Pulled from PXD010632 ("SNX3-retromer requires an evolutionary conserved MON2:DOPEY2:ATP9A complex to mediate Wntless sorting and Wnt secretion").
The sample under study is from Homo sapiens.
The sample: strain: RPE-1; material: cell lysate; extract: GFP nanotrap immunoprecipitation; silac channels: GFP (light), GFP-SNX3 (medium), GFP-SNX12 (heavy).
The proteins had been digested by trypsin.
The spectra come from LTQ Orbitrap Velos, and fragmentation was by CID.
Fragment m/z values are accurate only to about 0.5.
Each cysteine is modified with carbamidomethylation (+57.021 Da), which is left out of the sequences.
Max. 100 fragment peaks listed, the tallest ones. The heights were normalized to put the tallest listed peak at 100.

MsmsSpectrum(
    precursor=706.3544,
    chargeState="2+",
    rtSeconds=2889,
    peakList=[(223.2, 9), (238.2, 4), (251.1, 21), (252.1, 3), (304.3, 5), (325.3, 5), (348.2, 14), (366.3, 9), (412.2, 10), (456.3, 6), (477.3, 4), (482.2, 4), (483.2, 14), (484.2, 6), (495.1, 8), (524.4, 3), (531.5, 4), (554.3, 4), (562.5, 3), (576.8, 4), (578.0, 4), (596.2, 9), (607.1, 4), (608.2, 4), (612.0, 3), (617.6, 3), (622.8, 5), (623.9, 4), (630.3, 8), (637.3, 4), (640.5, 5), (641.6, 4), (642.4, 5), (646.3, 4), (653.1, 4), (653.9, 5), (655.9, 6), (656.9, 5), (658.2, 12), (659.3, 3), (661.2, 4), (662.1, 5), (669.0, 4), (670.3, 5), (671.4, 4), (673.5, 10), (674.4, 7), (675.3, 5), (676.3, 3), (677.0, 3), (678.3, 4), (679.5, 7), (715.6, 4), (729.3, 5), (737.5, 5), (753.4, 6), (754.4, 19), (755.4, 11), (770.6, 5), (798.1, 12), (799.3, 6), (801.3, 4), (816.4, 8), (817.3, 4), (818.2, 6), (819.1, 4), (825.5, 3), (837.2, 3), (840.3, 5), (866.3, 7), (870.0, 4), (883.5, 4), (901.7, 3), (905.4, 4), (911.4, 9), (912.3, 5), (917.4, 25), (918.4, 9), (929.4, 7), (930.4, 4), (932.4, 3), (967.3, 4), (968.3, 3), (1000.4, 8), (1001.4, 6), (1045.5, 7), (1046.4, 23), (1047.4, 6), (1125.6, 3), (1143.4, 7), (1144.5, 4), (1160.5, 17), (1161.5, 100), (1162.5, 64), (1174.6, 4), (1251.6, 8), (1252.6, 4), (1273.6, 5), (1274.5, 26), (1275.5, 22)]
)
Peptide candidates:
#1 HLDEYASIASSSK[Label:2H(4)] (prob. 0.99)
PTMs: a SILAC label on K13
Molecular formula: C60H90[2H]4N16O23
Share of listed intensity explained: 60%
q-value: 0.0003
Protein match: Lysophosphatidylcholine acyltransferase 2 (LPCAT2, Q7L5N7)
Protein positions: 363-375
Precursor neutral mass: 1410.694 Da
Stretches of unproven order: S12-K13
Interpreted peaks: y2 +SK[Label:2H(4)] = 238.2 | y4 +SS = 412.2 | y5 +A = 483.2 | y6 +I = 596.2 | y8 +AS = 754.4 | y9 +Y = 917.4 | y10 +E = 1046.4 | y11 +D = 1161.5 | y12 +L = 1274.5 | b2 +HL = 251.1 | b3 +D = 366.3 | b4 +E = 495.1 | b5 +Y = 658.2 | b6 +A = 729.3 | b7 +S = 816.4 | b8 +I = 929.4 | b9 +A = 1000.4 | b11 +SS = 1174.6 | b3-H2O = 348.2 | b8-H2O = 911.4 | a2 = 223.2 | a5 = 630.3 | y5 M+1 = 484.2 | b5 M+1 = 659.3 | y8 M+1 = 755.4 | b7 M+1 = 817.3 | b8-H2O M+1 = 912.3 | y9 M+1 = 918.4 | b8 M+1 = 930.4 | b9 M+1 = 1001.4 | y10 M+1 = 1047.4 | y11 M+1 = 1162.5 | y12 M+1 = 1275.5